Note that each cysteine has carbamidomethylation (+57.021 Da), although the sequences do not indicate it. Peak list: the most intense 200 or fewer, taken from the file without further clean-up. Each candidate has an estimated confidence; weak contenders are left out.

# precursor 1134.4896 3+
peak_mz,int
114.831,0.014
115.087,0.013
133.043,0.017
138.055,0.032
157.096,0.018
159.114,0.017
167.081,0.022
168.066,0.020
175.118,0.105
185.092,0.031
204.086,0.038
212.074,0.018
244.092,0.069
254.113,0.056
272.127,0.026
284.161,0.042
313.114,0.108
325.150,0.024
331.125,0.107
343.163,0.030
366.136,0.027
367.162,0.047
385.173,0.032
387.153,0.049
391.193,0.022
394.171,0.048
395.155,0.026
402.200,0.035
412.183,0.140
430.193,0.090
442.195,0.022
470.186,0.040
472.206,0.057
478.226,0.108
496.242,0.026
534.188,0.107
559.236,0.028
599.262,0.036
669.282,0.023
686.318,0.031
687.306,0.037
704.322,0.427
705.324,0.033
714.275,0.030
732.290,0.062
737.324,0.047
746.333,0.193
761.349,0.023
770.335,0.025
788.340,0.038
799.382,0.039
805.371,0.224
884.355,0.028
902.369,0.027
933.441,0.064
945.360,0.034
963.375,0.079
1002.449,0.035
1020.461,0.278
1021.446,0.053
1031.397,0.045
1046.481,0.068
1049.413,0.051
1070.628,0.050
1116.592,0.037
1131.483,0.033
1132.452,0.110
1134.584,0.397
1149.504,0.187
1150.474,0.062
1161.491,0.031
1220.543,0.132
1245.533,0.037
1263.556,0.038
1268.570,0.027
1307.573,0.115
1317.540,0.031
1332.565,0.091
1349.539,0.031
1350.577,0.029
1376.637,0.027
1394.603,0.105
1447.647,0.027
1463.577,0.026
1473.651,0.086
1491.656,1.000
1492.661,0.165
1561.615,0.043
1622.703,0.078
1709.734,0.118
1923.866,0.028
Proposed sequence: QDSVPSSDM(ox)PTSTETLSMPSSAESQTPESTDR, almost certain, 98%
Modifications: oxidation on M9
Chemical formula: C134H217N37O62S2
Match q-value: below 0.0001
Protein match: Rhoptry metalloprotease toxolysin TLN1 (TLN1, S8G9G0)
Species: Toxoplasma gondii
Precursor neutral mass: 3400.447 Da
Stretches of unproven order: Q1-D2, P5-M9, P10-E14, T15-L16, S24-Q25, P27-E28, T30-D31
What each peak is:
- 157.096: internal PS-CO
- 167.081: internal PS-H2O
- 175.118: y1
- 185.092: internal PS
- 244.092: b2
- 254.113: internal PSS-H2O
- 272.127: internal PSS
- 284.161: internal SVP
- 313.114: b3-H2O
- 331.125: b3
- 343.163: internal PSSA
- 387.153: internal PSSD
- 391.193: y3
- 402.200: a4
- 412.183: b4-H2O
- 430.193: b4
- 472.206: internal PSSAE
- 478.226: y4
- 534.188: internal PSSDM(ox)
- 559.236: internal PSSAES
- 686.318: y6-H2O
- 704.322: y6
- 705.324: y6 13C
- 737.324: y14-H2O^2
- 746.333: y14^2
- 788.340: y7-NH3
- 805.371: y7
- 945.360: b9-H2O
- 963.375: b9
- 1002.449: y9-H2O
- 1020.461: y9
- 1131.483: y10-H2O
- 1149.504: y10
- 1220.543: y11
- 1307.573: y12
- 1394.603: y13
- 1473.651: y14-H2O
- 1491.656: y14
- 1492.661: y14 13C
- 1622.703: y15
- 1709.734: y16
- 1923.866: y18

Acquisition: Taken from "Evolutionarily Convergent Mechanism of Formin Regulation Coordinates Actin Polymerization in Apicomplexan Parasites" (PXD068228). The sample material stems from Toxoplasma gondii ME49. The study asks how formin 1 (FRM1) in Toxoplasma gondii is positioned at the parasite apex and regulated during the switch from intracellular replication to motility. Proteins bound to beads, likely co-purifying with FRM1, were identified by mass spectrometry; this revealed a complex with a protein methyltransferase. Conditions of this sample: strain: ME49; extract: in-gel tryptic digest. The digest was prepared with trypsin. The measurements were made on Orbitrap Eclipse.